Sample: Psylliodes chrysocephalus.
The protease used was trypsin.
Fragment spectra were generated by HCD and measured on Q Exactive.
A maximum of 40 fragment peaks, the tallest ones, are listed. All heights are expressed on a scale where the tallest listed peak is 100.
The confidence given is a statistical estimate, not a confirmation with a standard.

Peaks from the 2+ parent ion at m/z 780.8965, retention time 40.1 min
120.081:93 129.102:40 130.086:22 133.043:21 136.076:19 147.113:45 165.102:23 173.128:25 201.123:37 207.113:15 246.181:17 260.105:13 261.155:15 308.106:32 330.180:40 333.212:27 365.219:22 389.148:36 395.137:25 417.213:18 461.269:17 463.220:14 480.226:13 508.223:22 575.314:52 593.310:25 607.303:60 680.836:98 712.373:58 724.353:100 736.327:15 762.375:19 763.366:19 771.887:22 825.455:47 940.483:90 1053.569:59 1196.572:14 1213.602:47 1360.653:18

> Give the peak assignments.
y1 = 147.113 | y2 = 246.181 | y3 = 333.212 | y4 = 461.269 | y5 = 575.314 | y6 = 712.373 | y7 = 825.455 | y8 = 940.483 | y9 = 1053.569 | y10 = 1213.602 | y10^2 = 607.303 | y11^2 = 680.836 | y12^2 = 724.353 | b2 = 201.123 | b4 = 508.223 | b6 = 736.327 | y1-H2O = 129.102 | y1-NH3 = 130.086 | y10-NH3 = 1196.572 | b3-H2O = 330.180 | a2 = 173.128 | a4 = 480.226 | parent-H2O^2 = 771.887 | internal FC[Carbamidomethyl] = 308.106 | internal C[Carbamidomethyl]LD = 389.148 | internal SFC[Carbamidomethyl] = 395.137 | imm F = 120.081 | imm C(cam) = 133.043

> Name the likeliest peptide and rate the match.
ISFC[Carbamidomethyl]LDLHNQSVK, very high, 99%